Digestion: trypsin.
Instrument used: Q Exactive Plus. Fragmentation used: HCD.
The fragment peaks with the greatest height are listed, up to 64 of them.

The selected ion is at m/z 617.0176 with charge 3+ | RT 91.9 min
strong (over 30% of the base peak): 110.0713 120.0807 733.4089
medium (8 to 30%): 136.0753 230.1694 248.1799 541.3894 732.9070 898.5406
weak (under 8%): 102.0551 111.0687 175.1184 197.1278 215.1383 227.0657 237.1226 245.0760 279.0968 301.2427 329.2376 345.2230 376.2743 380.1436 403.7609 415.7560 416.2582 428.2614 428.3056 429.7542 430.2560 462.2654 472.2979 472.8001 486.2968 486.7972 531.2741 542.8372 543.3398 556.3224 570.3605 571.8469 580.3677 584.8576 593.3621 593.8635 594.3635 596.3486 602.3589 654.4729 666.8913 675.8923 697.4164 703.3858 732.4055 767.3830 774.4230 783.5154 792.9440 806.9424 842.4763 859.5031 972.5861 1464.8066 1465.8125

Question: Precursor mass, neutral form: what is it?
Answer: 1848.031 Da, where the mass equals 3 times (m/z − 1.00728).

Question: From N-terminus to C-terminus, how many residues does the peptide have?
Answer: 14 amino acid residues.

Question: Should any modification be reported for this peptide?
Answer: Yes, modified as follows: a TMT 6/10/11-plex tag on the N-terminus and oxidation on M11.

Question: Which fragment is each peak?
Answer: 102.0551 immonium E; 120.0807 immonium F; 175.1184 y1; 230.1694 intact tag; 301.2427 a1; 329.2376 b1; 345.2230 y3; 428.2614 y4-CH4SO; 428.3056 b2; 541.3894 b3; 556.3224 y5-CH4SO; 654.4729 b4; 703.3858 y6-CH4SO; 767.3830 y6; 774.4230 y7-CH4SO; 783.5154 b5; 898.5406 b6

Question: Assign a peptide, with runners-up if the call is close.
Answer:
  (+229.16)-VVLLEDLAFQM(+15.99)GLR	0.99

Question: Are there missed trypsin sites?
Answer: Zero.